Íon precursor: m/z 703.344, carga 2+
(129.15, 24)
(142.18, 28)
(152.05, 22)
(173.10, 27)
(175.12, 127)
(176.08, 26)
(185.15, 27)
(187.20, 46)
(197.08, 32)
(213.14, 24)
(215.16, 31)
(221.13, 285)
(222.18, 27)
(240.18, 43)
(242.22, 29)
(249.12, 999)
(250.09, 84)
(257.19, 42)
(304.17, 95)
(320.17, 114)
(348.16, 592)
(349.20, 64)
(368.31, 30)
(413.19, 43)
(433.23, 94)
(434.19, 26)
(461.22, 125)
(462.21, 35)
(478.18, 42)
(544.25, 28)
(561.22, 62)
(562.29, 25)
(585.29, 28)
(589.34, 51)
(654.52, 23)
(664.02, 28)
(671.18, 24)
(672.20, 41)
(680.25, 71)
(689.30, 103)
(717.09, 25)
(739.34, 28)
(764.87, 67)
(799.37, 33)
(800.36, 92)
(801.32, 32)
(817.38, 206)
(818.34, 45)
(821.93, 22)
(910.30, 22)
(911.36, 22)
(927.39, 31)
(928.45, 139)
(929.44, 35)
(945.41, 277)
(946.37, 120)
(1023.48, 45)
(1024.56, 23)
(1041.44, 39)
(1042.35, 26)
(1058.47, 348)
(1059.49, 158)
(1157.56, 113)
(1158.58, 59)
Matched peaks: 175.12 y1, 304.17 y2, 433.23 y3, 561.22 y4, 689.30 y5, 817.38 y6, 945.41 y7, 1058.47 y8, 1157.56 y9, 249.12 b2, 348.16 b3, 461.22 b4, 589.34 b5, 544.25 y4-NH3, 672.20 y5-NH3, 799.37 y6-H2O, 800.36 y6-NH3, 927.39 y7-H2O, 928.45 y7-NH3, 1041.44 y8-NH3, 221.13 a2, 320.17 a3, 434.19 y3 13C, 462.21 b4 13C, 562.29 y4 13C, 801.32 y6-NH3 13C, 818.34 y6 13C, 929.44 y7-NH3 13C, 946.37 y7 13C, 1042.35 y8-NH3 13C, 1059.49 y8 13C, 1158.58 y9 13C
Hits: {"(-17.03)-QHVLQQQQEER": 0.99}
Modified residues: ammonia loss on the N-terminus; Elemental formula: C58H92N20O21; Monoisotopic mass: 1404.6746 Da; Explained intensity: 80%; Bonds covered: 9 of 10; Source protein: Protein bassoon (Bsn, O88737)

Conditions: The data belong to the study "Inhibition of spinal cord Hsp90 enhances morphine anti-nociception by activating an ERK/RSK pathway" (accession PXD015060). The sample comes from Mus musculus. Sample conditions: material: spinal cord lysate; extract: SDS-PAGE gel slice, in-gel trypsin digest. Spectra were acquired on Orbitrap Fusion Lumos. Fragment m/z values are accurate only to about 0.5.